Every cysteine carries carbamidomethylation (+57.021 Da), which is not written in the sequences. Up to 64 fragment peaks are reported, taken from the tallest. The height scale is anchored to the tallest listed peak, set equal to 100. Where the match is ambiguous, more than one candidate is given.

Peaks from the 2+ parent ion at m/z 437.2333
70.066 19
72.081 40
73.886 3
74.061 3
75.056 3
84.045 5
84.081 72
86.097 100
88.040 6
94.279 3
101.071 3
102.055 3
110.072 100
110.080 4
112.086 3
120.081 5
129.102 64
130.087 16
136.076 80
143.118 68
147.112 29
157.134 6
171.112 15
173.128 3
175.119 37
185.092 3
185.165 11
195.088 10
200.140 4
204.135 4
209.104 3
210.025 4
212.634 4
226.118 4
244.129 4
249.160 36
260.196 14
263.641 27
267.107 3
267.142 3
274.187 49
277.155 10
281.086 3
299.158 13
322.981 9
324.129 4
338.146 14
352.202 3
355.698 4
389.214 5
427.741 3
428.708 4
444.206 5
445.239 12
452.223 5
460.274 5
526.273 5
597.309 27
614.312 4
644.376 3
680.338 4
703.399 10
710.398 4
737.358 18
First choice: YLAHDVR
ID confidence: confident
Alternatives: none close
Cleavages seen: 6 of 6
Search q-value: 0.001
Order not shown by the fragments: none
Marked peaks: 72.08: Imm-V; 86.10: Imm-L/I; 88.04: Imm-D; 110.07: Imm-H; 112.09: Imm-R-17; 136.08: Imm-Y; 175.12: y1; 209.10: internal-AH; 249.16: a2; 263.64: y4^2; 274.19: y2; 277.16: b2; 299.16: y5^2; 324.13: internal-AHD; 355.70: y6^2; 389.21: y3; 526.27: y4; 597.31: y5; 710.40: y6

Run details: Conditions of this sample: organism: human gut metagenome; material: feces; clinical group: healthy; extract: protein fraction from sequential DNA/RNA/protein extraction, in-gel tryptic digest. The proteins had been digested by trypsin. MS/MS acquired on Q Exactive HF.